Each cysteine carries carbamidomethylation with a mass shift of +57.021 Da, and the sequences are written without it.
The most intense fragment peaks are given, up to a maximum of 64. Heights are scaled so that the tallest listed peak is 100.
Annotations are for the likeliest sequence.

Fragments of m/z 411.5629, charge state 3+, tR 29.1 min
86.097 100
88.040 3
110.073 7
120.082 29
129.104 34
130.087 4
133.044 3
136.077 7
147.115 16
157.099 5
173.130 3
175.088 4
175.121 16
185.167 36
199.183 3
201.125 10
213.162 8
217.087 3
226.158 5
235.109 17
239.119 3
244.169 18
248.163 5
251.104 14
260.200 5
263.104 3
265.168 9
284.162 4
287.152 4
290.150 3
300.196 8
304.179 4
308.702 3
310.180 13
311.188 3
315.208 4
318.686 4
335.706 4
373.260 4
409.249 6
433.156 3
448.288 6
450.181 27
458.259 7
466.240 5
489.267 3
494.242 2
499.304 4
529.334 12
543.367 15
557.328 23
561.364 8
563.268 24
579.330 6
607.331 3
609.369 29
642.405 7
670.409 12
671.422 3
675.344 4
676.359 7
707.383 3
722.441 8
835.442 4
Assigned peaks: 175.121 y1 +R, 290.150 y2 +D, 450.181 y3 +C, 563.268 y4 +L, 676.359 y5 +L, 304.179 b2 +FR, 458.259 b4 +PG, 557.328 b5 +V, 670.409 b6 +L, 335.706 b6^2, 433.156 y3-NH3, 287.152 b2-NH3, 311.188 int. RPG, 86.097 L/I immonium, 88.040 D immonium, 120.082 F immonium, 133.044 C(cam) immonium
Leading candidate: FRPGVLLCDR
Estimated confidence: very high, 99%
Modified residues: only the fixed ones | Mass error: +14.0 ppm | Cleavages seen: 7 of 9 | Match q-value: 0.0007 | Taxon: Homo sapiens | Specificity: one end was not made by the enzyme

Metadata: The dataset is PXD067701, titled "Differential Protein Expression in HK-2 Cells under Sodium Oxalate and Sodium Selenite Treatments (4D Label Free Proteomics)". The sample derives from Homo sapiens. Sample conditions: strain: HK-2; material: cells. The proteins underwent trypsin digestion. MS/MS on Q Exactive, fragmentation by HCD.